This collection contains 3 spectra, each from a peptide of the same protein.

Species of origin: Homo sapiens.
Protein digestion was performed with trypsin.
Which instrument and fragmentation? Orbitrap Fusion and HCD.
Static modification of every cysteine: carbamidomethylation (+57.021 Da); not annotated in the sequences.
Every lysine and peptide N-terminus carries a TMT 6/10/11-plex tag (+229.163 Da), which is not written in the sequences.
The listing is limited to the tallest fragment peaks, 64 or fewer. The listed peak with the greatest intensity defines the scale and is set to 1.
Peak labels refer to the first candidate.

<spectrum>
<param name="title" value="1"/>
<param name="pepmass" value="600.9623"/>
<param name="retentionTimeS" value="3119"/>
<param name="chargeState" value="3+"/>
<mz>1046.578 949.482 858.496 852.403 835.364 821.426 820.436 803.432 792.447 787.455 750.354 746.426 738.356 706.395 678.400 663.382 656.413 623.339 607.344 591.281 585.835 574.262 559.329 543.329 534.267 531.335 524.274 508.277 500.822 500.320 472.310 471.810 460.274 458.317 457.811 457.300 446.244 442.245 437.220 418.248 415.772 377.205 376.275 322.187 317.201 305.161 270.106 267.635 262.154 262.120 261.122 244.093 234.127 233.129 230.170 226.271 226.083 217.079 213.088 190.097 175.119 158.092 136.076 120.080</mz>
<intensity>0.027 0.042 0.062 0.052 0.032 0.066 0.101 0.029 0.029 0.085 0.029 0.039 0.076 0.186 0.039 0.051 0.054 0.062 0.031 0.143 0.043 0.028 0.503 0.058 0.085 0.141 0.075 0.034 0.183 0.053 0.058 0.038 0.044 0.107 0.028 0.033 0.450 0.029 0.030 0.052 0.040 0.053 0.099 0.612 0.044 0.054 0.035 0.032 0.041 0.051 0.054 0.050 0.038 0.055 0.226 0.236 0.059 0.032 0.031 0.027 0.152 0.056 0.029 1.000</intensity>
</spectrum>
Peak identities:
- 175.119: y1 +R
- 322.187: y2 +F
- 534.267: y4 +PD
- 267.635: y4^2
- 738.356: y6 +FG
- 852.403: y7 +N
- 317.201: b1 +S
- 446.244: b2 +E
- 559.329: b3 +I
- 706.395: b4 +F
- 820.436: b5 +N
- 949.482: b6 +E
- 158.092: y1-NH3
- 305.161: y2-NH3
- 574.262: y5-NH3
- 835.364: y7-NH3
- 418.248: a2
- 531.335: a3
- 678.400: a4
- 792.447: a5
- 213.088: internal-PD
- 226.083: internal-NE-H2O
- 244.093: internal-NE
- 262.120: internal-FN
- 270.106: internal-GPD
- 120.080: immonium F
- 230.170: tag ion
Match: SEIFNENFGPDFR (almost certain)

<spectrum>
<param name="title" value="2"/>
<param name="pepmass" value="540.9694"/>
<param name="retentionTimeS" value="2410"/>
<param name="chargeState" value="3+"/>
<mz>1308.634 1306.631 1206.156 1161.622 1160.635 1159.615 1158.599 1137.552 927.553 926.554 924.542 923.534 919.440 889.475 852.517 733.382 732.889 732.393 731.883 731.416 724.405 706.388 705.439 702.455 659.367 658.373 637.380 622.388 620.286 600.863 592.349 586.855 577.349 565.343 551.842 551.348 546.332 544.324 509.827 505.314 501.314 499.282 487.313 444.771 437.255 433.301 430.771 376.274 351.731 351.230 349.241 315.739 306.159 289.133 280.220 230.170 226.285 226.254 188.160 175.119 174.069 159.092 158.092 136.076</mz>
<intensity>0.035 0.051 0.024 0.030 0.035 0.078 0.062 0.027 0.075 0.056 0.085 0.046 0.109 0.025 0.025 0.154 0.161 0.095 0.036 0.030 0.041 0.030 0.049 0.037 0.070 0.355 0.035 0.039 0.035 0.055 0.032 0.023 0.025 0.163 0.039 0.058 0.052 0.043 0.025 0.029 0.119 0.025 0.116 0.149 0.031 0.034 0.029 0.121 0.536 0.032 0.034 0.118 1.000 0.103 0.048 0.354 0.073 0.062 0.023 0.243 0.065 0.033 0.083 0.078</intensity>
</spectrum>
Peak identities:
- 175.119: y1 +R
- 306.159: y2 +M
- 620.286: y5 +QAD
- 919.440: y7 +WL
- 702.455: b2 +KD
- 351.731: b2^2
- 444.771: b3^2 +W
- 501.314: b4^2 +L
- 565.343: b5^2 +Q
- 600.863: b6^2 +A
- 658.373: b7^2 +D
- 158.092: y1-NH3
- 289.133: y2-NH3
- 592.349: b6-NH3^2
- 159.092: immonium W
- 230.170: tag ion
Match: KDWLQADMR (almost certain)

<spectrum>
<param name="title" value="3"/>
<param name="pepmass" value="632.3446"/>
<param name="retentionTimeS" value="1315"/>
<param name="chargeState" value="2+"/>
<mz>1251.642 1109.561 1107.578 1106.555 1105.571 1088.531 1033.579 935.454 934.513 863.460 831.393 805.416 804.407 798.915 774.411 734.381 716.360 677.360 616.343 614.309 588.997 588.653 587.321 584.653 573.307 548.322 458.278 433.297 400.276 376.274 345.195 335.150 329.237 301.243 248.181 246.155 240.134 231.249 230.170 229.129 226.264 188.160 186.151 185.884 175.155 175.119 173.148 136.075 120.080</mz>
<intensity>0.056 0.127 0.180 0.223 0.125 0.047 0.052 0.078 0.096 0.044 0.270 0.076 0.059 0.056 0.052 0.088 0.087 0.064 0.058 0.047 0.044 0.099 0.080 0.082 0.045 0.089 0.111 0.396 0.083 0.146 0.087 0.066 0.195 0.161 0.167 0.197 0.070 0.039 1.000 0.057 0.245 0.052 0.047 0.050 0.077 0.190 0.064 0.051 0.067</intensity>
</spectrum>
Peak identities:
- 376.274: y1 +K
- 433.297: y2 +G
- 548.322: y3 +D
- 677.360: y4 +E
- 935.454: y6 +EE
- 329.237: b1 +V
- 458.278: b2 +E
- 587.321: b3 +E
- 716.360: b4 +E
- 831.393: b5 +D
- 301.243: a1
- 230.170: tag ion
Match: VEEEDGK (almost certain)

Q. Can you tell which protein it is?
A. Solute carrier family 12 member 2 (SLC12A2, P55011).

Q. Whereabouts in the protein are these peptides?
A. SEIFNENFGPDFR (470-482), KDWLQADMR (890-898), VEEEDGK (977-983).

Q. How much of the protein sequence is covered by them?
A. They account for 29 of the protein's 1212 residues (2%).